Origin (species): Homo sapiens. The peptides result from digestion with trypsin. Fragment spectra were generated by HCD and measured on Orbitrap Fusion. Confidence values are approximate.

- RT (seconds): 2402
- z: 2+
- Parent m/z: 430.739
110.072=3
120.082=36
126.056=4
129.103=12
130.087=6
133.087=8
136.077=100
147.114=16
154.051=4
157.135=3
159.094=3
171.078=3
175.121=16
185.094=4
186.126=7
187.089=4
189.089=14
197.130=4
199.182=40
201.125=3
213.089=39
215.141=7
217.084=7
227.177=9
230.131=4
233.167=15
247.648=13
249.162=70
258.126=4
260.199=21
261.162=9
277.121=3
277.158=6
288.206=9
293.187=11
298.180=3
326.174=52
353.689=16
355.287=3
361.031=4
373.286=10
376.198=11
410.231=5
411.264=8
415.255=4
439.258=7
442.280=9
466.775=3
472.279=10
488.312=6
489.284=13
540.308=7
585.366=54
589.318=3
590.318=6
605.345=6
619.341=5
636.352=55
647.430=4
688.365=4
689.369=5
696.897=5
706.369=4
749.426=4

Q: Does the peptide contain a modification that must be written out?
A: Yes, it is modified: cyclisation to pyroglutamate on the N-terminus.

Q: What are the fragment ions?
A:
y1+ +R 175.121
y4+ +SGG 376.198
y5+ +I 489.284
y6+ +F 636.352
a2+ 197.130
imm(F) 120.082

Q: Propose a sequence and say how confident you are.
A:
  (-17.03)-QIFISGGR (99%)

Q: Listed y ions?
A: y1, y4, y5 and y6.